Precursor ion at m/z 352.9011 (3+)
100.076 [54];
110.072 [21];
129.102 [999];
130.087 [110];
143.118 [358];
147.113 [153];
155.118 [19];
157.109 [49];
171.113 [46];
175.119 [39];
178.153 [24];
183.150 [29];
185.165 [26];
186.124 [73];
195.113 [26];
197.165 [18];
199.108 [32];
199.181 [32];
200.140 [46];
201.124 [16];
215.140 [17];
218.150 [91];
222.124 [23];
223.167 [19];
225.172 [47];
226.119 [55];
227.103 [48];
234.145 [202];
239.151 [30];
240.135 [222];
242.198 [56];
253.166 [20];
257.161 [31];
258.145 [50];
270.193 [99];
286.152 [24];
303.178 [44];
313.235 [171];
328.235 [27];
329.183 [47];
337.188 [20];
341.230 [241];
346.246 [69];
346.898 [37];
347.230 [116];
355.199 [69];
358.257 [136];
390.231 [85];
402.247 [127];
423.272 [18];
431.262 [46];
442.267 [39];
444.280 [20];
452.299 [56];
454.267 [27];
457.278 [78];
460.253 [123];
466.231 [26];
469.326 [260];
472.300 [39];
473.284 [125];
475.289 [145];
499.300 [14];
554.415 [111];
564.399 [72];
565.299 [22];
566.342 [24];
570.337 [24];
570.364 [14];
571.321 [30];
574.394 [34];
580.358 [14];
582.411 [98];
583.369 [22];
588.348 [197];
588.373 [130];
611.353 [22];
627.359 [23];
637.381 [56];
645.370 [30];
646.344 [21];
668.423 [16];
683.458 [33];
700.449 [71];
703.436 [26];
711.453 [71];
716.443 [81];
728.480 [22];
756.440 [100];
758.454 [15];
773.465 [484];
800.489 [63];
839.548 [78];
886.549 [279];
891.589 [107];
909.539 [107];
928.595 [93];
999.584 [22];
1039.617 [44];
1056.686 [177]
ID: RIAKLEKAK
Confidence in the match: very strong, 99%
PTMs: none
Formula: C47H89N15O12
Monoisotopic mass: 1055.6815 Da
Bond coverage: 7 of 8
Source protein: Large ribosomal subunit protein eL8 (RPL7A, P62424)
Fragment ions: 129.102 = y1-H2O+; 130.087 = y1-NH3+; 147.113 = y1+; 200.140 = y2-H2O+; 201.124 = y2-NH3+; 218.150 = y2+; 242.198 = a2+; 253.166 = b2-NH3+; 270.193 = b2+; 313.235 = a3+; 328.235 = y3-H2O+; 329.183 = internal EKA; 341.230 = b3+; 346.246 = y3+; 346.898 = precursor-H2O+++; 347.230 = precursor-NH3+++; 442.267 = internal AKLE; 452.299 = b4-NH3+; 457.278 = y4-H2O+; 469.326 = b4+; 475.289 = y4+; 554.415 = a5+; 564.399 = b5-H2O+; 570.364 = y5-H2O+; 582.411 = b5+; 588.373 = y5+; 683.458 = a6+; 711.453 = b6+; 839.548 = b7+; 1056.686 = precursor+

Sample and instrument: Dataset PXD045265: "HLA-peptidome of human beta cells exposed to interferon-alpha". Source organism: Homo sapiens. Protease: none. The data come from Q Exactive HF.